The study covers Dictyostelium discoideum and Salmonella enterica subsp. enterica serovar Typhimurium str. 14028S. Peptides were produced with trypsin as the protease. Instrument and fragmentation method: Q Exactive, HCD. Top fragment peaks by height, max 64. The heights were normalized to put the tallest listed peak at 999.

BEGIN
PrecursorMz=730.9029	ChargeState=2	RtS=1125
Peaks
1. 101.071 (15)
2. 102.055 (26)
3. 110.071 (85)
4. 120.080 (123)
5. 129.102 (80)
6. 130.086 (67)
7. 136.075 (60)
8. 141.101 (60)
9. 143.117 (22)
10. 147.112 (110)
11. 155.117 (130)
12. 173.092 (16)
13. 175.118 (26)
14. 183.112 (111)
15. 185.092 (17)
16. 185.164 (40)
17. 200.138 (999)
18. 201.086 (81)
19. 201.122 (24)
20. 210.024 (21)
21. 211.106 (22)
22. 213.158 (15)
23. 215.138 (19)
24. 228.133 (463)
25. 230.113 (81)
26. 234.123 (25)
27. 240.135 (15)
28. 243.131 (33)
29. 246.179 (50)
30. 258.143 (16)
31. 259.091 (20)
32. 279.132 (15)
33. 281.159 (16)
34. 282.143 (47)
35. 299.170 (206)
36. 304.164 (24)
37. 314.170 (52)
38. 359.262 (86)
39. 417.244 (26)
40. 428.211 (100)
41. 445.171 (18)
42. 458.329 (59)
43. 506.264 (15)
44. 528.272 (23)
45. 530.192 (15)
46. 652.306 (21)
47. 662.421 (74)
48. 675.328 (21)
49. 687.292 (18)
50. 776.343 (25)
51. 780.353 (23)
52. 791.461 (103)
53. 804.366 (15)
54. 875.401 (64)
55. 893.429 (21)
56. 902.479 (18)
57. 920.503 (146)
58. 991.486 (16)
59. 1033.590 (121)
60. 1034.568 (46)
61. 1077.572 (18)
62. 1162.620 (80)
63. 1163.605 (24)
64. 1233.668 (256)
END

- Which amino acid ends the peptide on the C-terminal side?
  Lysine [K].

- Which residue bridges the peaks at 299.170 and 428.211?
  A difference of 129.041 is observed; it matches glutamate (E), residue mass 129.043.

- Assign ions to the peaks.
  102.055	imm(E)
120.080	imm(F)
129.102	y(1)-H2O
130.086	y(1)-NH3
147.112	y(1)
173.092	int AE-CO
185.164	int VL-CO
200.138	a(2)
201.086	int AE
211.106	b(2)-NH3
213.158	int VL
215.138	int EI-CO
228.133	b(2)
243.131	int EI
246.179	y(2)
259.091	int EE
281.159	b(3)-H2O
282.143	b(3)-NH3
299.170	b(3)
304.164	int GFV
314.170	int IAE
359.262	y(3)
417.244	int GFVL
428.211	b(4)
458.329	y(4)
662.421	y(6)
791.461	y(7)
920.503	y(8)
1033.590	y(9)
1162.620	y(10)
1233.668	y(11)

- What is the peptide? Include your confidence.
  1. NIAEIEEGFVLVK: 99%

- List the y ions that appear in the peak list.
  y1, y2, y3, y4, y6, y7, y8, y9, y10 and y11.

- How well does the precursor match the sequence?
  Expected m/z 730.9034; deviation -0.7 ppm.

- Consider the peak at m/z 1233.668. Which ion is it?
  What appears at m/z 1233.668 is y(11), namely the last 11 residues (AEIEEGFVLVK), charge 1+.